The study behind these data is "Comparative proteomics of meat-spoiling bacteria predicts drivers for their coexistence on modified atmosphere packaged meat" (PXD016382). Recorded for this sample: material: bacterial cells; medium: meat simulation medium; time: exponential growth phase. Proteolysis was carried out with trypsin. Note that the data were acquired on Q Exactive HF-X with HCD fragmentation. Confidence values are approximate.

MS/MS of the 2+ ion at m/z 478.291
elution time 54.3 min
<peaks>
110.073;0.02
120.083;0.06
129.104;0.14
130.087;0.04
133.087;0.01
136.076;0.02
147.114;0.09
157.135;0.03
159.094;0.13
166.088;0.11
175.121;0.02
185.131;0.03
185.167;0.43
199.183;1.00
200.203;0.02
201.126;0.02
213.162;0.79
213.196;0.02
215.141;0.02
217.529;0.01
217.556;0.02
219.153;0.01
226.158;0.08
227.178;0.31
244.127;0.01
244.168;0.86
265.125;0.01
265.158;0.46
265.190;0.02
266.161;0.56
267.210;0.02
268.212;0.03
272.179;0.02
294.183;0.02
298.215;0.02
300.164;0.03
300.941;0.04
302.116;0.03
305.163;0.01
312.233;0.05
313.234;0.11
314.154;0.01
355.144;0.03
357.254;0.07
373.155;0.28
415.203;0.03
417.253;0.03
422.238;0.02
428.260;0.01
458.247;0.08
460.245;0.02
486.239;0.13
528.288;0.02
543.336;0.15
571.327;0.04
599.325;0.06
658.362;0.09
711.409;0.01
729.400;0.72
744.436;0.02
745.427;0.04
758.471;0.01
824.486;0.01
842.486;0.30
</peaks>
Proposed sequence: ILADWLPK
Confidence: confident
Alternative assignments: none found
Modified residues: none | Calculated monoisotopic mass: 954.5539 Da | Matched intensity: 58% | Bonds covered: 7 of 7 | Precursor neutral mass: 954.567 Da | Order not fixed by the main ion series: none
Explained peaks: 129.104 = y1-H2O | 130.087 = y1-NH3 | 147.114 = y1 | 157.135 = int(LA-CO) | 159.094 = imm. W | 185.131 = int(LA) | 199.183 = a2 | 226.158 = y2-H2O | 227.178 = b2 | 244.168 = y2 | 298.215 = b3 | 302.116 = int(DW) | 357.254 = y3 | 373.155 = int(ADW) | 415.203 = int(DWL) | 486.239 = int(LADW) | 543.336 = y4 | 571.327 = a5 | 599.325 = b5 | 658.362 = y5 | 729.400 = y6 | 842.486 = y7